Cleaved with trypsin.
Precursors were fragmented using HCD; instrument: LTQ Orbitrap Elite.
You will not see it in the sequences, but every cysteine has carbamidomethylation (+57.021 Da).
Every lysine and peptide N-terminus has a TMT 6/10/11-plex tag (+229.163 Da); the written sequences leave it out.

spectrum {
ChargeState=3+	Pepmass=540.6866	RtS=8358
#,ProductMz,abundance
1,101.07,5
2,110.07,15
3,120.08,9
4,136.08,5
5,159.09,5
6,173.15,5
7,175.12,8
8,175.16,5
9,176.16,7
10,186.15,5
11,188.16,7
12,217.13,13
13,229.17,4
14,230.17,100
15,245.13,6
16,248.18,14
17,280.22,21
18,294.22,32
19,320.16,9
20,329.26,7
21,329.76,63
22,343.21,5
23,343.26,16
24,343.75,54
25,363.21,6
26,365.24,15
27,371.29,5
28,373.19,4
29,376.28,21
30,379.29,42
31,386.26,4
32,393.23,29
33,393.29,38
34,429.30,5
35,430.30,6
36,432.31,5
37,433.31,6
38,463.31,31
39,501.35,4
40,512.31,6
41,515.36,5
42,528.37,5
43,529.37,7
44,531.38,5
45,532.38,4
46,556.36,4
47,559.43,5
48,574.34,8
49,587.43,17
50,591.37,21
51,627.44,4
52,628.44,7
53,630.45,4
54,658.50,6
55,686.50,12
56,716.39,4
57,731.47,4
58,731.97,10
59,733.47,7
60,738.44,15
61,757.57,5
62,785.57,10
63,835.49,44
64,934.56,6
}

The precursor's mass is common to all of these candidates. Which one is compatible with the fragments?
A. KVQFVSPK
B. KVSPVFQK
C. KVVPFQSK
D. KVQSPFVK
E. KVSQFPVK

The answer is C, KVVPFQSK. The matched b and y ions number 6 for A, 6 for B, 12 for C, 6 for D and 6 for E.

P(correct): 99%
Peaks accounted for: intact tag at 230.17, b2(2+) at 343.75, y5 at 835.49, b3(2+) at 393.29, b1(2+) at 294.22, y2 at 463.31, y3 at 591.37, y1 at 376.28, b1 at 587.43, y4 at 738.44, b2 at 686.50, b3 at 785.57, immonium F at 120.08, y3-17 at 574.34, a2 at 658.50, y6 at 934.56, a1 at 559.43, a3 at 757.57, immonium Q at 101.07, internal PFQ at 373.19